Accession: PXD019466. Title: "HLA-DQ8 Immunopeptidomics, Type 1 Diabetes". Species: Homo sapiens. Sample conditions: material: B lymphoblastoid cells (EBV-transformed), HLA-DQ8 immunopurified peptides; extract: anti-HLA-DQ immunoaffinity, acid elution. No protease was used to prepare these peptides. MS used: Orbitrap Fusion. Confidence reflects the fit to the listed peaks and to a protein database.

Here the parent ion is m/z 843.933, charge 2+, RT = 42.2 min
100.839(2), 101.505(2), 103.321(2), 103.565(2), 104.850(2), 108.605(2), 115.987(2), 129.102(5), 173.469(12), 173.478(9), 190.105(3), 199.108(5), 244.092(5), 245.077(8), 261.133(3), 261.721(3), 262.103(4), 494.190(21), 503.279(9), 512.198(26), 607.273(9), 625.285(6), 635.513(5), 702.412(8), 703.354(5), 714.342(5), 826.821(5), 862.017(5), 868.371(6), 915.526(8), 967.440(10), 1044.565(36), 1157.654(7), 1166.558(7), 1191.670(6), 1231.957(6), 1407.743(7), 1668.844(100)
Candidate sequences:
  EPSDTIENVKAKIQD - 90%
Modified residues: none
Elemental formula: C71H119N19O28
Order taken from the database: E1-T5, N8-V9, K10-A11, K12-I13, Q14-D15
Matched peaks: a2 = 199.108, y2-H2O = 244.092, y2-NH3 = 245.077, y2 = 262.103, y4 = 503.279, b5-H2O = 512.198, b6-H2O = 625.285, y6 = 702.412, b8-H2O = 868.371, y8 = 915.526, b9-H2O = 967.440, y9 = 1044.565, y10 = 1157.654, b11-H2O = 1166.558, b13-H2O = 1407.743